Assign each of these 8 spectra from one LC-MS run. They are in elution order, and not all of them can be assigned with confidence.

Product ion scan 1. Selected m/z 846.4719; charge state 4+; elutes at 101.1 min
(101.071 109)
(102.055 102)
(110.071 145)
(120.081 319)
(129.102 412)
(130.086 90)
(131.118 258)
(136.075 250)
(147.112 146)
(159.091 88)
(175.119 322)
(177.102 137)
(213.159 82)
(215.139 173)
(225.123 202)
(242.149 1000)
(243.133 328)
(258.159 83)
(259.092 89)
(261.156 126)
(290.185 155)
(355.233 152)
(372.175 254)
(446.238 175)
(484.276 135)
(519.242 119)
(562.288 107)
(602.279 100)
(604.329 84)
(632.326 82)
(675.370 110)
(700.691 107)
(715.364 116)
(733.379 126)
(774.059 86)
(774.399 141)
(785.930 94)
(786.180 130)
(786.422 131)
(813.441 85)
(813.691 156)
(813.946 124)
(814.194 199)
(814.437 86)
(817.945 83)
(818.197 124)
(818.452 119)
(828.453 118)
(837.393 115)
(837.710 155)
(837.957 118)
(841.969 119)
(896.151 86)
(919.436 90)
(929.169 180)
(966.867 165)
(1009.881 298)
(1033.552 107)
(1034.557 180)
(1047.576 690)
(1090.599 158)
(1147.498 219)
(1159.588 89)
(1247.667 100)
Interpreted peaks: Q immonium (101.071), E immonium (102.055), y1 (175.119), b2-NH3 (225.123), b2 (242.149), b3 (355.233), int. EEI (372.175), b4 (484.276), y26^4 (785.930), y26^4 isotope (786.180), y27^4 (817.945), y27^4 isotope (818.197), b14-H2O^2 (818.452), precursor-NH3^4 (841.969), y23^3 (929.169), y24^3 (966.867), y25^3 (1009.881), y26^3 (1047.576), y9 (1159.588)
Putative peptide: IQLELTQVKSEIDRKIAEKDEEIEQLKR selected as M+1, probability 60%; alternatively something unlisted, probability 40%

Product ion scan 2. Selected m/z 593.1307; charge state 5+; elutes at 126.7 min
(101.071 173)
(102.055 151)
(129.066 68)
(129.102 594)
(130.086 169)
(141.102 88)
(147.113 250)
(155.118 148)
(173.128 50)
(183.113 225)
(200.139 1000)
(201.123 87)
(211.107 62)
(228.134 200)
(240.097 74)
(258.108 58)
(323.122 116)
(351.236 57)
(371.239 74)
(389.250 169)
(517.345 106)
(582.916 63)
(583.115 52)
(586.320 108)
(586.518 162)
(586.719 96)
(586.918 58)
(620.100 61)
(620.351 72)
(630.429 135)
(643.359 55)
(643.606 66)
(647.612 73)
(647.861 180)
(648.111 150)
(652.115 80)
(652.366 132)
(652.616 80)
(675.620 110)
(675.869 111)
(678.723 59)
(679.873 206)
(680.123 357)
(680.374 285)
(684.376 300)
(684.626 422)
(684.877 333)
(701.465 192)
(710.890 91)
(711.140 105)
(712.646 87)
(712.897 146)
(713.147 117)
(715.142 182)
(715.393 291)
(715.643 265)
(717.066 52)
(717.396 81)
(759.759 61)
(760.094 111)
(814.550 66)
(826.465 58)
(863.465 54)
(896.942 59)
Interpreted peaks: Q immonium (101.071), E immonium (102.055), y1-H2O (129.102), y1-NH3 (130.086), y1 (147.113), a2 (200.139), b2-NH3 (211.107), b2 (228.134), y7^2 (351.236), y4-H2O (371.239), y4 (389.250), y5 (517.345), y6 (630.429), y18^3 (678.723), y13-H2O^2 (684.877), y7 (701.465), y19^3 (717.066), y19^3 isotope (717.396), y20^3 (759.759), y20^3 isotope (760.094), y8 (814.550), y22^3 (826.465)
Putative peptide: NLEQTVKDLQHRLDEAEQLALKGGKK, probability 90%
Calculated monoisotopic mass: 2960.6043 Da

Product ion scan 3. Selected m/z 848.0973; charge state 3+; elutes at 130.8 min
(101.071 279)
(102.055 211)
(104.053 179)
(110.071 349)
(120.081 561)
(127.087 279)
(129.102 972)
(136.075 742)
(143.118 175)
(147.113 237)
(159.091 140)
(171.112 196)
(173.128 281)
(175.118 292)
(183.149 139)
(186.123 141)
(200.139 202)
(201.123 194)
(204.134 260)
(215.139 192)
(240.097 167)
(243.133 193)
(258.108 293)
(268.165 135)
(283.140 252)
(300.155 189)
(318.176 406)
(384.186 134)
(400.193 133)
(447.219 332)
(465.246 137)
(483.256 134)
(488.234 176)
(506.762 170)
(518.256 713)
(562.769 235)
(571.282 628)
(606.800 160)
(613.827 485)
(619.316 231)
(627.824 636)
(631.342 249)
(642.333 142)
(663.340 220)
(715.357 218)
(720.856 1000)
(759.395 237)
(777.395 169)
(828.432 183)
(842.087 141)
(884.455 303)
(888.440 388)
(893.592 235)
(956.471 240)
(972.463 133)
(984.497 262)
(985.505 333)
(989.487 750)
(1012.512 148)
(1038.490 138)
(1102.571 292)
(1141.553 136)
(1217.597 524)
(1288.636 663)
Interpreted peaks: Q immonium (101.071), E immonium (102.055), y1-H2O (129.102), y1 (147.113), y2-H2O (186.123), y2 (204.134), int. LT (215.139), int. EQ-H2O (240.097), int. LE (243.133), int. EQ (258.108), int. IAD (300.155), y3 (318.176), b3 (400.193), y4 (447.219), b8^2 (506.762), y5 (518.256), b9-NH3^2 (562.769), b9^2 (571.282), b10-NH3^2 (619.316), b10^2 (627.824), y6 (631.342), b5 (642.333), b11^2 (663.340), b12^2 (720.856), y7 (759.395), b13^2 (777.395), precursor-H2O^3 (842.087), b7 (884.455), y8 (888.440), b16^2 (956.471), y9-NH3 (972.463), y9 (989.487), b8 (1012.512), y10 (1102.571), b9 (1141.553), y11 (1217.597), y12 (1288.636)
Putative peptide: RENKNLEQEIADLTEQIAENGK, probability 99%
Calculated monoisotopic mass: 2541.2671 Da; Organism: Homo sapiens

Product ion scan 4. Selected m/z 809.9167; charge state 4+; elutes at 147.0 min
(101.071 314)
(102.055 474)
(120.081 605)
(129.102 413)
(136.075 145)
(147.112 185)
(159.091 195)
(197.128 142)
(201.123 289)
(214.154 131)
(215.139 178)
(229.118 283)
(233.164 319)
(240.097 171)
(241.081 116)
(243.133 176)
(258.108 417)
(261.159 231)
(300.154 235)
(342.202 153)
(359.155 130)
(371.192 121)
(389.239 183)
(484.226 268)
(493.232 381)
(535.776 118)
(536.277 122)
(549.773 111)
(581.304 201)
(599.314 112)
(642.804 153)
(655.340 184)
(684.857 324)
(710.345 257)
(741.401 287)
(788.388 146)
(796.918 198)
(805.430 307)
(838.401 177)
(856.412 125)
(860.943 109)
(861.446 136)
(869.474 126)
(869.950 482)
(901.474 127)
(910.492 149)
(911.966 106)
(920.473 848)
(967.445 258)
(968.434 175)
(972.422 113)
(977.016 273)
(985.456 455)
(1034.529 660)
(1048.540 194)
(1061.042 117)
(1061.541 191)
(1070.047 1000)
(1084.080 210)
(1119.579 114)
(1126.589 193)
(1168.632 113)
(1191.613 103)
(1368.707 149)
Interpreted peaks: Q immonium (101.071), a1 (102.055), y1-H2O (129.102), y1 (147.112), int. LT-H2O (197.128), int. DL-CO (201.123), int. LT (215.139), int. DL (229.118), int. EQ-H2O (240.097), int. LE (243.133), int. EQ (258.108), int. IAD (300.154), int. TEQ (359.155), int. LEQ (371.192), y3 (389.239), b8-H2O^2 (484.226), b8^2 (493.232), b9^2 (549.773), b5-H2O (581.304), b5 (599.314), b11^2 (642.804), y5 (655.340), y12^2 (684.857), b6-H2O (710.345), y13^2 (741.401), y14-NH3^2 (796.918), y14^2 (805.430), b7-H2O (838.401), b7 (856.412), y15-H2O^2 (860.943), y15-H2O^2 isotope (861.446), y7 (869.474), y15^2 (869.950), y16-NH3^2 (911.966), y16^2 (920.473), b8-H2O (967.445), b8-NH3 (968.434), y17^2 (977.016), b8 (985.456), y18^2 (1034.529), y19-H2O^2 (1061.042), y19-NH3^2 (1061.541), y19^2 (1070.047), y20^2 (1126.589), y10 (1168.632), y12 (1368.707)
Putative peptide: ENKNLEQEIADLTEQIAENGKTIHELEK, probability 99%
Calculated monoisotopic mass: 3235.6208 Da; Organism: Homo sapiens

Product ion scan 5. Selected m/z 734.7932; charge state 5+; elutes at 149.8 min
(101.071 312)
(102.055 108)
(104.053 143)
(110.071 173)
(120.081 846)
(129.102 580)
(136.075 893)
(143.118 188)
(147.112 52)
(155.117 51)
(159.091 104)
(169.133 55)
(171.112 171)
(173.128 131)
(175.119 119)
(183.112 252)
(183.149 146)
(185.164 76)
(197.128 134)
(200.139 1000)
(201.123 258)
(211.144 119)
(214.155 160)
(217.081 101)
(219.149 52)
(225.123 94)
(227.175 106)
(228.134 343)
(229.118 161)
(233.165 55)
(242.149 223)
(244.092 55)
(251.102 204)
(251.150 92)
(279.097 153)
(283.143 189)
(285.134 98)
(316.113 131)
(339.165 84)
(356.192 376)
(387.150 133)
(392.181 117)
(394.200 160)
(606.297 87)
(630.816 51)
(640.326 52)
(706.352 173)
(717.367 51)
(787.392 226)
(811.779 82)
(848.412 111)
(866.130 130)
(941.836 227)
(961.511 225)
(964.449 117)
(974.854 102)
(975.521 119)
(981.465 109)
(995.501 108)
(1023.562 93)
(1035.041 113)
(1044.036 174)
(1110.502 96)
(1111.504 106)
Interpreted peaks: Q immonium (101.071), E immonium (102.055), H immonium (110.071), F immonium (120.081), y1-H2O (129.102), Y immonium (136.075), y1 (147.112), int. PV-CO (169.133), int. IP-CO (183.149), int. PV (197.128), a2 (200.139), int. LD-CO (201.123), int. IP (211.144), int. LQ-CO (214.155), int. LI (227.175), b2 (228.134), int. LD (229.118), int. LQ (242.149), int. EN (244.092), int. DY-CO (251.102), int. IH (251.150), int. DY (279.097), int. HF (285.134), int. GEE (316.113), b3-NH3 (339.165), b3 (356.192), int. LDY (392.181), y7^2 (394.200), y13^2 (706.352), y7 (787.392), y25^3 (941.836), y18^2 (961.511), y26^3 (974.854), y19^2 (1035.041)
Putative peptide: NLQLDYVDLYLIHFPVSVKPGEEVIPKDENGK selected as M+1, probability 90%
Calculated monoisotopic mass: 3667.9138 Da

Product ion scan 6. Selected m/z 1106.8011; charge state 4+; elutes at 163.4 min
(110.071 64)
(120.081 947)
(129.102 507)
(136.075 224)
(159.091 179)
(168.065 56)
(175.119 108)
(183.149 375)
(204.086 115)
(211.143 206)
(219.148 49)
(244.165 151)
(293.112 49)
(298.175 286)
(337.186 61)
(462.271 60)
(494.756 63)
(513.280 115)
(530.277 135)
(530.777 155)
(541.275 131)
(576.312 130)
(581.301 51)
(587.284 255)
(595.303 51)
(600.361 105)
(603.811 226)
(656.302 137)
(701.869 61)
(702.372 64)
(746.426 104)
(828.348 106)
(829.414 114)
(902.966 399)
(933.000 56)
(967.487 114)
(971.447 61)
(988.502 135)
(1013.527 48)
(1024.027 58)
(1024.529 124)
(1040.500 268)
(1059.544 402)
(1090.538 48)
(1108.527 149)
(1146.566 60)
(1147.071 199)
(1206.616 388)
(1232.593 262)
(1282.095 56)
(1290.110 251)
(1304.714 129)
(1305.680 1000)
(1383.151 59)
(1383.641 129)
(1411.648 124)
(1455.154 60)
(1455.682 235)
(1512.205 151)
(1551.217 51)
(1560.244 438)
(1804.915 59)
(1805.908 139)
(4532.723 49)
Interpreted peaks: F immonium (120.081), Y immonium (136.075), W immonium (159.091), y1 (175.119), int. PI-CO (183.149), int. PI (211.143), int. PIS (298.175), b6^2 (337.186), b4 (462.271), b9^2 (494.756), b10^2 (530.277), b10^2 isotope (530.777), int. PISGW (541.275), b5 (576.312), b11-NH3^2 (595.303), b11^2 (603.811), int. PISGWN[+0.9840] (656.302), b13^2 (701.869), b13^2 isotope (702.372), y6 (746.426), y15^2 (902.966), y16^2 (967.487), b9 (988.502), y17^2 (1024.027), y17^2 isotope (1024.529), y27^3 (1040.500), b10 (1059.544), y19^2 (1146.566), b11 (1206.616), y21^2 (1232.593), y22^2 (1290.110), y10 (1304.714), b12 (1305.680), y23^2 (1383.151), y23^2 isotope (1383.641), y24^2 (1411.648), y25^2 (1455.154), y27-H2O^2 (1551.217), y27^2 (1560.244), y15 (1804.915)
Putative peptide: KIGYNPDTVAFVPISGWN[+0.9840]GDNMLEPSANMPWFKGWKVTR, probability 98%
Calculated monoisotopic mass: 4423.1558 Da

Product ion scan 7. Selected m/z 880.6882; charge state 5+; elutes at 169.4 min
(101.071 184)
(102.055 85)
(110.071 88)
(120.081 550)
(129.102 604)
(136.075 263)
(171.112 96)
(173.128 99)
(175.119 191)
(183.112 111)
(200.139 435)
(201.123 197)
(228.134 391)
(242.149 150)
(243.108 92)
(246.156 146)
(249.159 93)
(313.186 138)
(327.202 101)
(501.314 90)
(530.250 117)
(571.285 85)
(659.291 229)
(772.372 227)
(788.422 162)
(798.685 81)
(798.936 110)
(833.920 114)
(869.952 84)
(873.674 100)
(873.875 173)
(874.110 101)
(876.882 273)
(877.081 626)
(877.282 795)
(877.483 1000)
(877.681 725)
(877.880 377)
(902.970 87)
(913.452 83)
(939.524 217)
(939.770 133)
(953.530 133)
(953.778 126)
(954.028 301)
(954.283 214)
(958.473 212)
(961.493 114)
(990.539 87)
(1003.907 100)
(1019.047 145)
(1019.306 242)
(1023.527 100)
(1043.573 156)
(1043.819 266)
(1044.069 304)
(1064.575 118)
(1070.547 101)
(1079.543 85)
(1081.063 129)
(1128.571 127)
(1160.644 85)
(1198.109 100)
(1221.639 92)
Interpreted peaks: a1 (101.071), E immonium (102.055), H immonium (110.071), F immonium (120.081), Y immonium (136.075), y1 (175.119), a2 (200.139), b2 (228.134), int. VVN (313.186), b3 (327.202), y4 (530.250), b5-NH3 (571.285), y5 (659.291), y6 (772.372), y14^2 (788.422), precursor-H2O^5 (876.882), precursor-NH3^5 (877.081), precursor-NH3^5 isotope (877.282), precursor-NH3^5 2nd isotope (877.483), precursor-NH3^5 3rd isotope (877.681), y8 (958.473), y18^2 (1023.527), y10 (1128.571)
Putative peptide: QVVNFGPGPAKLPHSVLLEIQKELLDYKGVGISVLEMSHR selected as M+1, probability 90%
Calculated monoisotopic mass: 4397.3933 Da; Organism: Homo sapiens

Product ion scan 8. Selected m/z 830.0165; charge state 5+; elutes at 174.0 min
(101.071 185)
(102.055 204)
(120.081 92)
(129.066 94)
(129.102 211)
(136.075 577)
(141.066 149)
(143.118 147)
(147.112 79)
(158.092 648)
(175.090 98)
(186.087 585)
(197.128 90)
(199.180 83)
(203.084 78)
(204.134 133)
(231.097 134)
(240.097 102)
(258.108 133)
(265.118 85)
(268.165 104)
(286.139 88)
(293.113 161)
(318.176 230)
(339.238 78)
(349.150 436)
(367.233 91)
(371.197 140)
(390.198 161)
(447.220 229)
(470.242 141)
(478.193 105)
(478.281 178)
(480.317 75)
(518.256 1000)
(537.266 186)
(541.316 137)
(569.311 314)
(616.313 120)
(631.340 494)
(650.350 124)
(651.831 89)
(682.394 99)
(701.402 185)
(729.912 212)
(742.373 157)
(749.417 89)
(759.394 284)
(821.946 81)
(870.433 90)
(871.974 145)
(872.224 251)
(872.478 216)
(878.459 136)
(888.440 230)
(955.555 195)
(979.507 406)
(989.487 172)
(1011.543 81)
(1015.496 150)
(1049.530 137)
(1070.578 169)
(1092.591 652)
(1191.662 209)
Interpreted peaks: Q immonium (101.071), E immonium (102.055), y1-H2O (129.102), Y immonium (136.075), y1 (147.112), a2 (158.092), b2 (186.087), y2 (204.134), int. ET (231.097), int. EQ-H2O (240.097), int. EQ (258.108), int. YE-CO (265.118), int. YE (293.113), y3 (318.176), b3 (349.150), y7-H2O^2 (371.197), y4 (447.220), b4 (478.193), y5 (518.256), y6 (631.340), y7-NH3 (742.373), y7 (759.394), y8-H2O (870.433), y8 (888.440), y9 (989.487), b26^3 (1015.496)
Putative peptide: NAYEEALDQLETVKRENKNLEQEIADLTEQIAENGK, probability 90%
Calculated monoisotopic mass: 4145.0400 Da; Organism: Homo sapiens

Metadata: Species of origin: Homo sapiens. Proteolysis: trypsin. The method of fragmentation was HCD.